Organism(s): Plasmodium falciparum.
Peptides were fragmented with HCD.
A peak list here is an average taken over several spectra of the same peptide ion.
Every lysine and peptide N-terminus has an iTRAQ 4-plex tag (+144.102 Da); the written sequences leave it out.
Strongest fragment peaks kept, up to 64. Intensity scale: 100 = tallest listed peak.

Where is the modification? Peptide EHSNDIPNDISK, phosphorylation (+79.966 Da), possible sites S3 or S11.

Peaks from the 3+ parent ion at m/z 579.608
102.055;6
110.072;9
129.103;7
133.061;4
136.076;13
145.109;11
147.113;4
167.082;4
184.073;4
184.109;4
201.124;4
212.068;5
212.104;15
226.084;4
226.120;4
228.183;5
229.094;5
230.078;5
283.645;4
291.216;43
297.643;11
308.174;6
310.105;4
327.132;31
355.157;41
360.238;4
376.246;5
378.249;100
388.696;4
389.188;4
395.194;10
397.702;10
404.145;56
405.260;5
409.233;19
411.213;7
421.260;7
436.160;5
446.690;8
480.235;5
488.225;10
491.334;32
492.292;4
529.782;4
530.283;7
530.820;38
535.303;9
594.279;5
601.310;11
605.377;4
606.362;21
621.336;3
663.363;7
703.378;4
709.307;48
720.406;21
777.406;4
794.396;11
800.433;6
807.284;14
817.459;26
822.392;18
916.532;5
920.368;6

The observation of y_2 at 378.249, b_5 2+ at 404.145 and y_3 at 491.334 is consistent with S3 and inconsistent with S11. The modification is placed on S3, which gives EHS[Phospho]NDIPNDISK.

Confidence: high
Assignments:
y_2 378.249
b_5 2+ 404.145
b_5-H3PO4 709.307
y_1 291.216
b_5-H3PO4 2+ 355.157
y_3 491.334
internal PND 327.132
y_6 817.459
y_5 720.406
y_4 606.362
y_6 2+ 409.233
b_6-H3PO4 822.392
internal PN 212.104
b_5 807.284
tag ion 145.109
b_4-H3PO4 2+ 297.643
Imm-H 110.072
b_2 411.213
b_6 920.368
y_6-NH3 800.433
Imm-E 102.055
internal ND 230.078
b_3-H3PO4 480.235
b_4-H3PO4 594.279
internal PN-CO 184.109
y_5-NH3 703.378
y_2-H2O 360.238
internal IS 201.124